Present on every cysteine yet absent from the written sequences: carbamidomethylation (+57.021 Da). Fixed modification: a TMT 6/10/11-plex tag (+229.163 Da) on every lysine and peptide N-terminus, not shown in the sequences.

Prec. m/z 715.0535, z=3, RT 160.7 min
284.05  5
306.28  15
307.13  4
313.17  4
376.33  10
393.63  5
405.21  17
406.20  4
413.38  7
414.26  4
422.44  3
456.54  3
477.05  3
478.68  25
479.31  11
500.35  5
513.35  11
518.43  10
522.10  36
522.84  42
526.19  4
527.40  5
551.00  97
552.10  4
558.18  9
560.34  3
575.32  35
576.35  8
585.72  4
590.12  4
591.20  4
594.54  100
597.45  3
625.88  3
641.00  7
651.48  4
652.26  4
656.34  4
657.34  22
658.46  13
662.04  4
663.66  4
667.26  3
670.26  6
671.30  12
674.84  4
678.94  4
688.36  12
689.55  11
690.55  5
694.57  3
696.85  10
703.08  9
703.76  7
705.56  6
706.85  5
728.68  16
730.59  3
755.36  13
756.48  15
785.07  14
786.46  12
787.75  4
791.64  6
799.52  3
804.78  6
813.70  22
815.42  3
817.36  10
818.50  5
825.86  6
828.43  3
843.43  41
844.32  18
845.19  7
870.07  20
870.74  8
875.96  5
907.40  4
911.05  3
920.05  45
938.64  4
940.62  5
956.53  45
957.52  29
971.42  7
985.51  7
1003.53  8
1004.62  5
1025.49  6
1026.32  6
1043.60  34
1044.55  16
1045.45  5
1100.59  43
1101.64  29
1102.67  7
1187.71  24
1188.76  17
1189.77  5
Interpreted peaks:
306.28  y2
405.21  y3
518.43  y4
575.32  y5
688.36  y6
817.36  y7
1003.53  y8
1100.59  y9
551.00  y9(2+)
1187.71  y10
594.54  y10(2+)
786.46  b6
843.43  b7
956.53  b8
1043.60  b9
522.10  b9(2+)
785.07  b13(2+)
813.70  b14(2+)
870.07  b15(2+)
500.35  y4-18
513.35  b9-18(2+)
406.20  y3 isotope
576.35  y5 isotope
818.50  y7 isotope
844.32  b7 isotope
957.52  b8 isotope
1004.62  y8 isotope
1044.55  b9 isotope
1101.64  y9 isotope
1188.76  y10 isotope
Best match: GVGDIDGISPWELGLVMR [near certain]
Monoisotopic mass: 2142.1346 Da; Precursor error: +1.9 ppm; Bond coverage: 11 of 17; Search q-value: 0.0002; From protein: StAR-related lipid transfer protein (PAPYR_10141, A0ABQ8UAG4); Protein's organism: Paratrimastix pyriformis; Residues the ladder does not order: G1-D6, M17-R18

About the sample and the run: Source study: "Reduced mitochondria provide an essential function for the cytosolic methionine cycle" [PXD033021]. Sample: Paratrimastix pyriformis. Sample details: material: cells; tmt channels: differential centrifugation subcellular fractions (LOPIT). Digestion of the proteins employed trypsin. The fragmentation method was CID, and the measurements were made on Orbitrap Fusion. The fragment scans are low resolution (about ±0.5 m/z).